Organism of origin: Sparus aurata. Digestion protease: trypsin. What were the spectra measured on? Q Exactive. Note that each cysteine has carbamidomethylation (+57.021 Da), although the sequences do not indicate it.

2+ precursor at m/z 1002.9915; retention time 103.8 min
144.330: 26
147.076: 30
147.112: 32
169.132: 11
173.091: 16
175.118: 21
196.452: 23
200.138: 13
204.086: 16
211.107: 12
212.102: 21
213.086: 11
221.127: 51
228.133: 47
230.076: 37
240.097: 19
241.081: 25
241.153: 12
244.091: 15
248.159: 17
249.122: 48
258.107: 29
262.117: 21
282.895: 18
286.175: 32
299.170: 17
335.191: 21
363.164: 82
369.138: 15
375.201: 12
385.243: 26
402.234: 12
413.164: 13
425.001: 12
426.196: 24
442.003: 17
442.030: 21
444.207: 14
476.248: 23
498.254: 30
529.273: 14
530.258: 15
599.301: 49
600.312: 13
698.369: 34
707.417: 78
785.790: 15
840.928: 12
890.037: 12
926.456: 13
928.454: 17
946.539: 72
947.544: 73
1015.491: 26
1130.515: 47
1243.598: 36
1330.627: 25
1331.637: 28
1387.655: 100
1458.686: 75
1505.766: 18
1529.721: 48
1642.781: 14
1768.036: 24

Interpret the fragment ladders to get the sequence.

Precursor neutral mass is 2003.968 Da (m/z 1002.9915, charge state 2+).

From the C-terminus, the y series, with water plus one proton (19.018) as its origin:
y1 147.112: +128.094 = K
y2 248.159: +101.047 = T
y3 335.191: +87.032 = S
y4 498.254: +163.063 = Y
y5 599.301: +101.047 = T
y6 698.369: +99.068 = V
y8 928.454: +230.085 = perhaps E + T (order unknown)
y9 1015.491: +87.037 = S
y10 1130.515: +115.024 = D
y11 1243.598: +113.083 = L/I
y12 1330.627: +87.029 = S
y13 1387.655: +57.028 = G
y14 1458.686: +71.031 = A
y15 1529.721: +71.035 = A
From the last y ion to the whole peptide (MH+): 475.25 = an unread stretch

b ions: N-terminus first, starting mass one proton (1.007):
b2 249.122: +248.115 = perhaps F + T (order unknown)
b3 363.164: +114.042 = N
b4 476.248: +113.084 = L/I

Partial sequence: <gap 248.115>NLAAGSLDS<gap 230.085>VTYSTK. Read L as L or I.

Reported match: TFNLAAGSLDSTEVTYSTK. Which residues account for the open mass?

The gap of 248.115 is TF, calculated 248.116.
The gap of 230.085 is TE, calculated 230.090.
Total: 2003.969 Da calculated, 2003.968 Da from the precursor.

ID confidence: near certain, 99%
What each peak is: 147.112 y1+, 200.138 internal NL-CO, 221.127 a2+, 228.133 internal NL, 248.159 y2+, 249.122 b2+, 262.117 internal FN, 299.170 internal NLA, 335.191 y3+, 363.164 b3+, 375.201 internal FNL, 476.248 b4+, 498.254 y4+, 529.273 b5-H2O+, 530.258 b5-NH3+, 599.301 y5+, 600.312 b6-H2O+, 698.369 y6+, 928.454 y8+, 1015.491 y9+, 1130.515 y10+, 1243.598 y11+, 1330.627 y12+, 1331.637 y12+ isotope, 1387.655 y13+, 1458.686 y14+, 1529.721 y15+
Likely co-fragmented peptide: TAIVIQDDSLPAAPPPQIR (2+), giving 173.091 b2+, 175.118 y1+, 286.175 b3+, 385.243 b4+, 707.417 y6+, 946.539 y9+